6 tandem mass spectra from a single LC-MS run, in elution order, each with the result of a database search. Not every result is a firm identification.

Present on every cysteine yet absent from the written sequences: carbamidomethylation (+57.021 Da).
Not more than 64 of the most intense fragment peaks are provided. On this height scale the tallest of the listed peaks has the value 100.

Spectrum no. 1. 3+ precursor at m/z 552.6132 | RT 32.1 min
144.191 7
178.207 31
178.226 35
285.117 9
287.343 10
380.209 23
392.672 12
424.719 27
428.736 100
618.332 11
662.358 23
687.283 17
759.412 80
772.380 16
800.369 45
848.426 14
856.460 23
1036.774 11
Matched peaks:
y6^2 380.209
y7^2 428.736
y10^2 618.332
y5 662.358
b6 687.283
y6 759.412
b7 800.369
y7 856.460
First choice: GEPHHELPPGSTK[GG]R
Confidence in the match: good, 90%
Not ruled out: n/a
Organism: Homo sapiens; Precursor neutral mass: 1654.818 Da

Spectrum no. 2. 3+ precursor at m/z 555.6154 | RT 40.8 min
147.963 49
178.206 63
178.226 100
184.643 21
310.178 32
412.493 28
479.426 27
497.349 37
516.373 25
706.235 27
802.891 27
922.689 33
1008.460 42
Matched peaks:
y2 310.178
b5 497.349
y7 1008.460
First choice: KAVVVCPK[GG]DEDYK
Confidence in the match: good, 90%
Not ruled out: n/a
Organism: Homo sapiens; Precursor neutral mass: 1663.824 Da

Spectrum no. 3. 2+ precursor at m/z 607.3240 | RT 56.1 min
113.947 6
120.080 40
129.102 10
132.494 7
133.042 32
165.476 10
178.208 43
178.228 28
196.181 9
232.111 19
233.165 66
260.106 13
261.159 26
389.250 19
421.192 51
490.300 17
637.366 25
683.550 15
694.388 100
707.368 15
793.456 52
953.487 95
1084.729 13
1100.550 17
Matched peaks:
imm. F 120.080
y1-18 129.102
imm. C(cam) 133.042
int. CV-28 232.111
a2 233.165
int. CV 260.106
b2 261.159
y2 389.250
b3 421.192
y3 490.300
y4 637.366
y5 694.388
y6 793.456
y7 953.487
y8 1100.550
First choice: LFCVGFTK[GG]K
Confidence in the match: firm, 99%
Not ruled out: n/a
Organism: Homo sapiens; Precursor neutral mass: 1212.633 Da

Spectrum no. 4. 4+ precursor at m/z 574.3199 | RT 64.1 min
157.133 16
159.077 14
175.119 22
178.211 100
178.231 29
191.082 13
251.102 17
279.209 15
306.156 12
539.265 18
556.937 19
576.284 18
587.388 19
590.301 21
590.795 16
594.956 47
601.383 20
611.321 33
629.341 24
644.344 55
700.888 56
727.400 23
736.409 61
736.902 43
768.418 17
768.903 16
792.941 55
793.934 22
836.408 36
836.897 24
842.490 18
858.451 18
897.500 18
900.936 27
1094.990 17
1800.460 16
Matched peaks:
y1 175.119
y5 601.383
b6 611.321
y11^2 644.344
y12^2 700.888
y13-18^2 727.400
y13^2 736.409
y14^2 792.941
y15^2 842.490
First choice: QASPNIVIALSGNK[GG]ADLANKR
Confidence in the match: good, 90%
Not ruled out: n/a
Organism: Homo sapiens; Precursor neutral mass: 2293.250 Da

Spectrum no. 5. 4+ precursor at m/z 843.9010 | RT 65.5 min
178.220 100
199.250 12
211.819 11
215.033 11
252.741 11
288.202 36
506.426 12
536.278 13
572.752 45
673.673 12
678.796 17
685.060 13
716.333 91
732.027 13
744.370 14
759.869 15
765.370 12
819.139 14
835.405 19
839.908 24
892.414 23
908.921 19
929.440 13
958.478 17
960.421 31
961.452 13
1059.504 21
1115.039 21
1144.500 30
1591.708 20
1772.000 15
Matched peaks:
y2 288.202
y10^2 572.752
y12^2 678.796
b15-18^2 835.405
y23^3 929.440
y8 960.421
b19^2 1115.039
y10 1144.500
First choice: TPSSDVLVFDYTKHPSK[GG]PDPSGECNPDLR
Confidence in the match: speculative, 30%
Not ruled out: TPSSDVLVFDYTK[GG]HPSKPDPSGECNPDLR (speculative, 30%)
Positional isomers that this scan does not fully resolve.
Precursor neutral mass: 3371.575 Da

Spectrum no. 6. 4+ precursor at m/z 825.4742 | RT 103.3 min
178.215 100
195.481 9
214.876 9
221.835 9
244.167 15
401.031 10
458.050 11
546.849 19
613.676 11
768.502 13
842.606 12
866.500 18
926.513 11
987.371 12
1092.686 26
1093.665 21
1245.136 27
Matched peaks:
y2 244.167
y10^2 546.849
y7 768.502
y10 1092.686
First choice: NDEELNK[GG]LLGKVTIAQGGVLPNIQAVLLPK
Confidence in the match: speculative, 30%
Not ruled out: NDEELNKLLGK[GG]VTIAQGGVLPNIQAVLLPK (speculative, 30%)
Positional isomers that this scan does not fully resolve.
Precursor neutral mass: 3297.868 Da

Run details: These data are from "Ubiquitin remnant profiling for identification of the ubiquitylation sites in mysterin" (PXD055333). Biological source: Homo sapiens. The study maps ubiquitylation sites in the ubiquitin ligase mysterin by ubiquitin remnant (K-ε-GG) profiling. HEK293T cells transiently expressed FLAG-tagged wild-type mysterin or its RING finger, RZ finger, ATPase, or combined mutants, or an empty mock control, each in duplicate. Recorded for this sample: strain: HEK293T; material: cells; genotype: mysterin wild type overexpression; extract: K-ε-GG ubiquitin remnant peptide enrichment. Proteins were digested with trypsin. Instrument = Orbitrap Fusion Lumos; fragmentation = HCD.